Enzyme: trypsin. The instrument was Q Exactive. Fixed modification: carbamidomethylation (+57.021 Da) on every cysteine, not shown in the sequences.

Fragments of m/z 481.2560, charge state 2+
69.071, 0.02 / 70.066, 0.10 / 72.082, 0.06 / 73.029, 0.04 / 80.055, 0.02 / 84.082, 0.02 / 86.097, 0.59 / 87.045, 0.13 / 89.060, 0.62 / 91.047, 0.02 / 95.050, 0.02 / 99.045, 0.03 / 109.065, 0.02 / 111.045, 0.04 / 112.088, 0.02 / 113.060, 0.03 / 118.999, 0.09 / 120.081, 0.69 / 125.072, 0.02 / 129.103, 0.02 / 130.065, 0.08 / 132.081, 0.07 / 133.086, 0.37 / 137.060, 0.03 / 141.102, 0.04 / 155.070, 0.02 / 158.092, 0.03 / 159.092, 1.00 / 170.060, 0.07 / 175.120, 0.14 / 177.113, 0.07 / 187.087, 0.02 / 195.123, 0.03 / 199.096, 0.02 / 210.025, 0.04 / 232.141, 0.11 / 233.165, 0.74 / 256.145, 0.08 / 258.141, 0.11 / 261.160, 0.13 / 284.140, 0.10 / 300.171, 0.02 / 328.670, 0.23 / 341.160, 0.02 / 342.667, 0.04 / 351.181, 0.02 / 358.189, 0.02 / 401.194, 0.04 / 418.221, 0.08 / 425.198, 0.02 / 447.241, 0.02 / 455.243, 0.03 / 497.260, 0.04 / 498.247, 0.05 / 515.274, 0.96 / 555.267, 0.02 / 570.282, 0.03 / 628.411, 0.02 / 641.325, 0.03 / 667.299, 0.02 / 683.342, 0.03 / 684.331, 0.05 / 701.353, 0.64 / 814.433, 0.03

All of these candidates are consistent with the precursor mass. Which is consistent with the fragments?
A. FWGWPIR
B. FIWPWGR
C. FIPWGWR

B.

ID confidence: 99%
Explained peaks: {"70.066": "immonium P", "86.097": "immonium L/I", "112.088": "immonium R-NH3", "120.081": "immonium F", "158.092": "y1-NH3", "159.092": "immonium W", "175.120": "y1", "232.141": "y2", "233.165": "a2", "256.145": "int. WP-CO", "258.141": "y4^2", "261.160": "b2", "284.140": "int. WP", "300.171": "int. IW", "341.160": "int. PWG", "342.667": "y5-NH3^2", "351.181": "y5^2", "401.194": "y3-NH3", "418.221": "y3", "447.241": "b3", "497.260": "y4-H2O", "498.247": "y4-NH3", "515.274": "y4", "684.331": "y5-NH3", "701.353": "y5", "814.433": "y6"}